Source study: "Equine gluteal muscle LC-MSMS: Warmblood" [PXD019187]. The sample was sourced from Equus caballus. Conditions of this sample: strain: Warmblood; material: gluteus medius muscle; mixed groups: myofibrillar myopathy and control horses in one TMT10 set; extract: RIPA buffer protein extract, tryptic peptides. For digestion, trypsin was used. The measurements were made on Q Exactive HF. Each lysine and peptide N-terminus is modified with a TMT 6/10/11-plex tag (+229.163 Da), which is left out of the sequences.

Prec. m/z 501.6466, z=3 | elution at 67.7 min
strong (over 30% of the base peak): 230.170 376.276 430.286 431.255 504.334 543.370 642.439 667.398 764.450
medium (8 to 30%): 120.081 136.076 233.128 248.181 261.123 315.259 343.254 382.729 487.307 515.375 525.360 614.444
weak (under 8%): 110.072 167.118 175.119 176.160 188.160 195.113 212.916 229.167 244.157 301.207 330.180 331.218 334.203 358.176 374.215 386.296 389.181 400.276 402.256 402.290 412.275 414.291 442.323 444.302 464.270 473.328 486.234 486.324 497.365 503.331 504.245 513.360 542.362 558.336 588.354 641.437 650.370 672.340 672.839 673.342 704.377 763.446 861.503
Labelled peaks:
- y1 +K, 376.276
- y2 +Q, 504.334
- y3 +Y, 667.398
- y3(2+), 334.203
- y4 +P, 764.450
- y4(2+), 382.729
- y5 +P, 861.503
- y5(2+), 431.255
- b1 +I, 343.254
- b2 +S, 430.286
- b3 +L, 543.370
- b4 +V, 642.439
- y2-18, 486.324
- y2-17, 487.307
- y2-17(2+), 244.157
- y3-17, 650.370
- y4-17(2+), 374.215
- b2-18, 412.275
- b3-18, 525.360
- a1, 315.259
- a2, 402.290
- a3, 515.375
- a4, 614.444
- int(PP-28), 167.118
- int(PP), 195.113
- int(PY-28), 233.128
- int(PY), 261.123
- int(PPY), 358.176
- int(PYQ), 389.181
- int(PPYQ), 486.234
- imm(Y), 136.076
- cleaved tag, 230.170
ID: ISLVPPYQK
Assignment confidence: probable, 90%
Also possible: AWRAFVLRVR - outside chance, 5%
More than one sequence is compatible with the scan.
Molecular formula: C66[13C]8H121N13[15N]2O17
Calculated mass: 1501.9274 Da
Bond coverage: 8 of 8
Observed mass: 1501.918 Da